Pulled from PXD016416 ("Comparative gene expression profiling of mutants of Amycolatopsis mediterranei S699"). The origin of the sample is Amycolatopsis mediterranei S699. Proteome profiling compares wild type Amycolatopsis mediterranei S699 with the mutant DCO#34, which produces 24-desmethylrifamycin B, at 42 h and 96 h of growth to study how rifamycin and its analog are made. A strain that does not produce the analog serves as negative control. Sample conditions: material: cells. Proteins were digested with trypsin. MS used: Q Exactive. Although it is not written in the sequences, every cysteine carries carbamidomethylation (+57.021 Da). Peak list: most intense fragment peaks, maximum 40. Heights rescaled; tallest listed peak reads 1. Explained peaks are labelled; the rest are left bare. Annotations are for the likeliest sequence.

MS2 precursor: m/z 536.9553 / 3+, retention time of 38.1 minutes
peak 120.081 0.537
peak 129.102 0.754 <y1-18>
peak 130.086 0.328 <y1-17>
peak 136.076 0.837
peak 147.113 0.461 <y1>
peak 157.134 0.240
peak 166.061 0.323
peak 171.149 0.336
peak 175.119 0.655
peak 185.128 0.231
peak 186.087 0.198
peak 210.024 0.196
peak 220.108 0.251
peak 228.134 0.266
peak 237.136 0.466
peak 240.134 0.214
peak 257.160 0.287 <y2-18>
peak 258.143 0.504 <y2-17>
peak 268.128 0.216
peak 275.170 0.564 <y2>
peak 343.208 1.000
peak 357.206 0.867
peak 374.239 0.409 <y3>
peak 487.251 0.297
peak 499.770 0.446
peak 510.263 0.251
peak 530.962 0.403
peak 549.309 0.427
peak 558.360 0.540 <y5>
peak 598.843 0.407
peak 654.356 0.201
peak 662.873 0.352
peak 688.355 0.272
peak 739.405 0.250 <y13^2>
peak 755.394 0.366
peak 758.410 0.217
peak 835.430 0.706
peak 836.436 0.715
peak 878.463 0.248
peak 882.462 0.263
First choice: MNQNHLEAIALVQK
Confidence: probable
Modifications: none; Elemental formula: C69H117N21O21S; Calculated mass: 1607.8454 Da; Error: -0.8 ppm; Matched intensity: 25%; Protein: Triosephosphate isomerase (tpiA, A0A9R0U818); Protein positions: 13-26; Taxon: Amycolatopsis mediterranei; Neutral mass: 1607.844 Da; Residues whose order the peaks leave open: N2-I9, A10-L11